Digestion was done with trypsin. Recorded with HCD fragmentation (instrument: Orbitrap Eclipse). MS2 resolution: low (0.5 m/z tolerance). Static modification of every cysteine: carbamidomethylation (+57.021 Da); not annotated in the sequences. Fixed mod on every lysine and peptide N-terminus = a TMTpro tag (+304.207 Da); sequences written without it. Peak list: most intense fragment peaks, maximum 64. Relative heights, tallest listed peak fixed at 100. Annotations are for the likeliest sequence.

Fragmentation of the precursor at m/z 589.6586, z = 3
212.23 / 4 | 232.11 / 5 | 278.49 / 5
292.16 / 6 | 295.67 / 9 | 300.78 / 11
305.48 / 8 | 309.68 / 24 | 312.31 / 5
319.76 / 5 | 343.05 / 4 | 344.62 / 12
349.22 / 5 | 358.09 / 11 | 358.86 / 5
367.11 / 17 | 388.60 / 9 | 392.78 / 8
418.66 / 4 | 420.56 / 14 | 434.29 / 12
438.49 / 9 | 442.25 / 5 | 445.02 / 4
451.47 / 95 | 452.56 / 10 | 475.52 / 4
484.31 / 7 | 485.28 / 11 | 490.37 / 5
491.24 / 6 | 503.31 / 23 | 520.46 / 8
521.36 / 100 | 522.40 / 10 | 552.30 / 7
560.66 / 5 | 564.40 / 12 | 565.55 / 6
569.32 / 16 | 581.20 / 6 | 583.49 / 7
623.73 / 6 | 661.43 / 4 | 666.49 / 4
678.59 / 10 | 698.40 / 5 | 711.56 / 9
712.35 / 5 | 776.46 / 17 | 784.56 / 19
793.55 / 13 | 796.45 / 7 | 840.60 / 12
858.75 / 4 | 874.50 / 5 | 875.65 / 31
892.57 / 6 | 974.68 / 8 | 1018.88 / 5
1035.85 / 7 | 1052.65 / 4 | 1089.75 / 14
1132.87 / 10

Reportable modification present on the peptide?
No, none.

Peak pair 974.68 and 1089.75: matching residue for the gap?
Gap: 115.07 | Match: aspartate (D) | Residue mass: 115.03

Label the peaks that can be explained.
- 451.47: y1+ +K
- 564.40: y2+ +L
- 678.59: y3+ +N
- 793.55: y4+ +D
- 892.57: y5+ +V
- 1052.65: y6+ +C
- 434.29: b1+ +E
- 521.36: b2+ +S
- 875.65: b5+ +PPC
- 438.49: b5++
- 974.68: b6+ +V
- 1089.75: b7+ +D
- 776.46: y4-NH3+
- 503.31: b2-H2O+
- 452.56: y1+ isotope
- 522.40: b2+ isotope
- 565.55: y2+ isotope

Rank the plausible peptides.
ESPPCVDNLK - confident, 99%

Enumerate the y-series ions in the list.
y1, y2, y3, y4, y5 and y6.

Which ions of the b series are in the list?
b1, b2, b5, b6 and b7.

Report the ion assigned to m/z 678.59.
The signal at m/z 678.59 corresponds to y3+, namely the last 3 residues (NLK), charge 1+.

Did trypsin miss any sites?
No.